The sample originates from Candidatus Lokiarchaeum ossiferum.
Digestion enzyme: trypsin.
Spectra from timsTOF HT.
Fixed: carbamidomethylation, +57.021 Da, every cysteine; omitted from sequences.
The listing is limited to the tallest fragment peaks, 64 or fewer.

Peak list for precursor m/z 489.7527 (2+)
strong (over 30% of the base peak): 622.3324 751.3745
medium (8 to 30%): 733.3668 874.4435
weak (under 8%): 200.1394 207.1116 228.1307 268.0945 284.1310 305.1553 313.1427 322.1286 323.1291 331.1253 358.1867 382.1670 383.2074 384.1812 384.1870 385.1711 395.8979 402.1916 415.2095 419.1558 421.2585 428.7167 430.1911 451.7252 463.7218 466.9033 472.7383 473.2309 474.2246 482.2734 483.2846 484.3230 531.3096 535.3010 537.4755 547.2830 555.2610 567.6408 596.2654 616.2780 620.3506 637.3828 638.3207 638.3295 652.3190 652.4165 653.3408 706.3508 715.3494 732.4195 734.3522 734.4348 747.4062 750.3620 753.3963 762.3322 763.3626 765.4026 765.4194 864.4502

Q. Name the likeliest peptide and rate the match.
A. NIESNVFR
P(correct): 99%

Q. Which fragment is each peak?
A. y3 +VFR 421.26, y4 +N 535.30, y5 +S 622.33, y6 +E 751.37, y7 +I 864.45, b2 +NI 228.13, y2-NH3 305.16, y6-H2O 733.37, y6-NH3 734.35, a2 200.14, int ESN 331.13, int ESNV 430.19

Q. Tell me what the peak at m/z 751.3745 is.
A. m/z 751.3745 is labelled y6, which refers to the last 6 residues (ESNVFR), charge 1+.